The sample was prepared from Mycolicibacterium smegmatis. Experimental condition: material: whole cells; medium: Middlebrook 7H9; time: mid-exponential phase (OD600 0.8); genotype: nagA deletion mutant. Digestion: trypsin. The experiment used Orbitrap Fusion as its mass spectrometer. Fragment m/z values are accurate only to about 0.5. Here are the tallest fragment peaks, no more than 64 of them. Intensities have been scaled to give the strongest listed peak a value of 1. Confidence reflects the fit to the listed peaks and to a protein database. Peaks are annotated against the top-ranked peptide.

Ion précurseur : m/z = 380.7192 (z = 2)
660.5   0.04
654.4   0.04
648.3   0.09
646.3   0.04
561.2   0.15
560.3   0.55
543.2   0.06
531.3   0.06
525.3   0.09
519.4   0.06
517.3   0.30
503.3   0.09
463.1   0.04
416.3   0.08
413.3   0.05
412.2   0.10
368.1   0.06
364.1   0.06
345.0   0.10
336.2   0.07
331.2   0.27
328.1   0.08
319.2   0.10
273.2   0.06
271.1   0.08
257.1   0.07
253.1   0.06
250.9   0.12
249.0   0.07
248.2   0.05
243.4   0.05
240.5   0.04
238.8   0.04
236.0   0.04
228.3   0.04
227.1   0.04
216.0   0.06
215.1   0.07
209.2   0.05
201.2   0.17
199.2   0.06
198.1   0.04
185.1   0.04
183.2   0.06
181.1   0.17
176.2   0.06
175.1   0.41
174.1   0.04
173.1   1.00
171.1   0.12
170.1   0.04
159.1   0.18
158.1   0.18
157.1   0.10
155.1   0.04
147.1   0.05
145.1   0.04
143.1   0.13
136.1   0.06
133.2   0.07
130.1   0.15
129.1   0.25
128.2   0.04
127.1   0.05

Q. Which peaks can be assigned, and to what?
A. y1 = 175.1, y4 = 416.3, y5 = 503.3, y6 = 560.3, b2 = 201.2, y1-H2O = 157.1, y1-NH3 = 158.1, b2-H2O = 183.2, a2 = 173.1, y6 isotope = 561.2

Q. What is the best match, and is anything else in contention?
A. SLGSAGLR
Estimated confidence: 0.99